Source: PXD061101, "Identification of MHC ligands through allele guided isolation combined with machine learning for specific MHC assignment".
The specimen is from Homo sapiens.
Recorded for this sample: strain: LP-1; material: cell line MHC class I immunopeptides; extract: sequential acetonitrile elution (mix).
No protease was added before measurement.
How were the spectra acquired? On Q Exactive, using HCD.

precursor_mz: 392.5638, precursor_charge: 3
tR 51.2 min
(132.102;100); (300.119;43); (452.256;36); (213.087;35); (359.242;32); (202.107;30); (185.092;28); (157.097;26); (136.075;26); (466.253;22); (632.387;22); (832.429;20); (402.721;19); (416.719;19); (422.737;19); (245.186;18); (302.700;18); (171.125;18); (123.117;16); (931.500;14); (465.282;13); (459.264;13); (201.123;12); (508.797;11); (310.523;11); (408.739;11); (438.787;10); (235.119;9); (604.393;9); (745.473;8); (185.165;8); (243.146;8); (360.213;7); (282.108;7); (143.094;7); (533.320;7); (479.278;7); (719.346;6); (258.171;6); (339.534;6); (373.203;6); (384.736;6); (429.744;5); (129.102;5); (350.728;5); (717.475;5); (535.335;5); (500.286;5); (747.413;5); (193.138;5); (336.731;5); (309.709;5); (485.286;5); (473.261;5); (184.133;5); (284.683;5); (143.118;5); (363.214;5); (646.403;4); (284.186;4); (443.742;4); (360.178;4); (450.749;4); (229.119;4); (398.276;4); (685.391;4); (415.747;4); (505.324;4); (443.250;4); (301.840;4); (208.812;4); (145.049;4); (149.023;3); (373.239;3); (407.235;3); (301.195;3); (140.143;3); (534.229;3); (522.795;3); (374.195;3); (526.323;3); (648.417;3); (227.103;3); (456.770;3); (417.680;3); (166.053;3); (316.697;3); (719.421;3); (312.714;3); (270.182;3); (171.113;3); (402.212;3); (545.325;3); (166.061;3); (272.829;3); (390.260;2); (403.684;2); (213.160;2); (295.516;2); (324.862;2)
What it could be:
* SPDPHKGLVLL, 99%
Molecular formula: C54H90N14O15 | Precursor mass error: -1.2 ppm | Bond coverage: 8 of 10 | Order not shown by the fragments: S1-P2, K6-G7
Annotation:
- 132.102: y(1)
- 300.119: b(3)
- 185.092: b(2)
- 157.097: a(2)
- 466.253: b(9)(2+)
- 632.387: int(PHKGLV)
- 832.429: b(8)
- 416.719: b(8)(2+)
- 245.186: y(2)
- 931.500: b(9)
- 438.787: y(8)(2+)
- 282.108: b(3)-H2O
- 533.320: int(PHKGL)
- 719.346: b(7)
- 363.214: int(PHK)
- 360.178: b(7)(2+)
- 398.276: int(KGLV)
- 534.229: b(5)
- 522.795: b(10)(2+)
- 270.182: int(GLV)
- 390.260: y(7)(2+)